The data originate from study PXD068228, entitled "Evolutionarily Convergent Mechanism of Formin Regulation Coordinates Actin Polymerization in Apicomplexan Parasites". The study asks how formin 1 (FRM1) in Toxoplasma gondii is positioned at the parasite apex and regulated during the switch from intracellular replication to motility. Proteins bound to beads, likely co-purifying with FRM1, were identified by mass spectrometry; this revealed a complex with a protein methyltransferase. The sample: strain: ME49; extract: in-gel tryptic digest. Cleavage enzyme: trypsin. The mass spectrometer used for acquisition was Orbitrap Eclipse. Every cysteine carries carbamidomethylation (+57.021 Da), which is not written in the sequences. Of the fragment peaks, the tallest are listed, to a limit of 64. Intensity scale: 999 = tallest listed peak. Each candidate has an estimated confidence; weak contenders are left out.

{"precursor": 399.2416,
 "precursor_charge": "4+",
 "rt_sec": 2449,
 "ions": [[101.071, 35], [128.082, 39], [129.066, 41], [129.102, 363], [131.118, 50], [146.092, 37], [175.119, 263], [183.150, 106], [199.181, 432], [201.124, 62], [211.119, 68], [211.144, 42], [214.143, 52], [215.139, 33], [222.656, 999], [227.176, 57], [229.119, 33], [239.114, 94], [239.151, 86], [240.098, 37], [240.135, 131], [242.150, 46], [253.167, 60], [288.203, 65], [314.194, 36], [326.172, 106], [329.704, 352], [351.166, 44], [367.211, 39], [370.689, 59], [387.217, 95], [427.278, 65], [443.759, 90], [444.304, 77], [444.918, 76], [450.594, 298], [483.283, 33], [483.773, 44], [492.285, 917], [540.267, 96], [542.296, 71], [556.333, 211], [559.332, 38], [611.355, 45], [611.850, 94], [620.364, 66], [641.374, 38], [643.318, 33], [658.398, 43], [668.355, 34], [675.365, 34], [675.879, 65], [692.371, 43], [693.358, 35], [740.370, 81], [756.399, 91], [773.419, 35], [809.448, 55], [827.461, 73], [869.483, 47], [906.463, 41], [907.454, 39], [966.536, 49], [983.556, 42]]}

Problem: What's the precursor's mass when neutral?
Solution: First m/z − 1.00728, then × 4: 1592.937 Da.

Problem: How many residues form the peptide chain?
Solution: 13 residues in total.

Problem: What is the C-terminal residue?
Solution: The residue is arginine (R).

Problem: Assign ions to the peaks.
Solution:
m/z 175.119: y1
m/z 444.304: y3
m/z 222.656: y3^2+
m/z 559.332: y4
m/z 658.398: y5
m/z 329.704: y5^2+
m/z 387.217: y6^2+
m/z 443.759: y7^2+
m/z 983.556: y8
m/z 492.285: y8^2+
m/z 556.333: y9^2+
m/z 620.364: y10^2+
m/z 227.176: b2
m/z 314.194: y2-17
m/z 427.278: y3-17
m/z 214.143: y3-17^2+
m/z 641.374: y5-17
m/z 756.399: y6-17
m/z 869.483: y7-17
m/z 966.536: y8-17
m/z 483.283: y8-18^2+
m/z 483.773: y8-17^2+
m/z 611.355: y10-18^2+
m/z 611.850: y10-17^2+
m/z 675.879: y11-17^2+
m/z 199.181: a2
m/z 183.150: internal PL-28
m/z 201.124: internal LD-28
m/z 211.144: internal PL
m/z 229.119: internal LD
m/z 242.150: internal IQ
m/z 326.172: internal PLD
m/z 540.267: internal PLDVD
m/z 101.071: immonium Q

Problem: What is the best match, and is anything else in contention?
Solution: LIQQKPLDVDLRR (high)